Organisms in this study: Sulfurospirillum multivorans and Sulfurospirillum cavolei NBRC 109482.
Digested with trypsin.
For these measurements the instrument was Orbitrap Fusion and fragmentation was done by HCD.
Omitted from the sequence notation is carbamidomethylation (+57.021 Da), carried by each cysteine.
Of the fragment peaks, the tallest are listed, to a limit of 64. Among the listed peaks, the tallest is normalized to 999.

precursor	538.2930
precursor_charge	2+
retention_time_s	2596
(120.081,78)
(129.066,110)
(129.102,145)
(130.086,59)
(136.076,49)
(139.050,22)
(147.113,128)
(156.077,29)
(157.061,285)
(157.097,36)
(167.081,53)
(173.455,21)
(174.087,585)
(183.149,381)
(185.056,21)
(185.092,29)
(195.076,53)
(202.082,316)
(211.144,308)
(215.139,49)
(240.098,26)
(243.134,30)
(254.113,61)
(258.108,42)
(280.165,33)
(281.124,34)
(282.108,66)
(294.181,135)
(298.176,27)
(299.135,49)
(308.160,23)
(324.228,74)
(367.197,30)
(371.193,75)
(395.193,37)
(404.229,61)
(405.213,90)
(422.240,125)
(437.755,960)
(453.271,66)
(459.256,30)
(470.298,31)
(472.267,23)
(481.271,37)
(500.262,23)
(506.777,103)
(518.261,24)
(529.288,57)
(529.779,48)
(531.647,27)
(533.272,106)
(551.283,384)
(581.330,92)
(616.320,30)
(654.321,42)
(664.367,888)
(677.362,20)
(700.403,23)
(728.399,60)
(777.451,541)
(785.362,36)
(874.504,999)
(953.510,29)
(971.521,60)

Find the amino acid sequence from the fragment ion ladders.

Precursor at m/z 538.2930 and 2+, hence neutral mass 1074.571 Da.

In the y series, reading runs from the C-terminus and begins at water plus a proton (19.018):
y1 147.113: +128.095 = K
y2 294.181: +147.068 = F
y3 422.240: +128.059 = Q
y4 551.283: +129.043 = E
y5 664.367: +113.084 = L/I
y6 777.451: +113.084 = L/I
y7 874.504: +97.053 = P
Subtracting the last y ion from MH+: 201.07 = a gap (could be N + S, in either order)

Start at 1.007 (a proton) and follow the b series from the N-terminus:
b2 202.082: +201.075 = a gap (could be N + S, in either order)
b3 299.135: +97.053 = P

Together the steps give (201.075 Da)PLLEQFK, with each open stretch written as its mass. Each L may be isoleucine.

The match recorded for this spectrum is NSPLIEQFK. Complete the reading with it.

201.075: NS, 201.075 by calculation
Calculated mass 1074.571 Da; observed 1074.571 Da.

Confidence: almost certain, 99%
What each peak is:
imm F	120.081
y1-H2O	129.102
y1-NH3	130.086
y1	147.113
internal-SP-CO	157.097
internal-SP-H2O	167.081
a2	174.087
internal-PL-CO	183.149
b2-NH3	185.056
internal-SP	185.092
b2	202.082
internal-PL	211.144
internal-IE-CO	215.139
internal-EQ-H2O	240.098
internal-IE	243.134
internal-EQ	258.108
internal-SPL-H2O	280.165
b3-H2O	281.124
b3-NH3	282.108
y2	294.181
internal-SPL	298.176
b3	299.135
internal-PLI	324.228
internal-IEQ	371.193
b4-NH3	395.193
y3-H2O	404.229
y3-NH3	405.213
y3	422.240
y7++	437.755
internal-PLIE	453.271
y8-H2O++	472.267
y8++	481.271
internal-IEQF	518.261
precursor-H2O++	529.288
precursor-NH3++	529.779
y4-H2O	533.272
y4	551.283
internal-PLIEQ	581.330
y5	664.367
internal-PLIEQF	728.399
y6	777.451
y7	874.504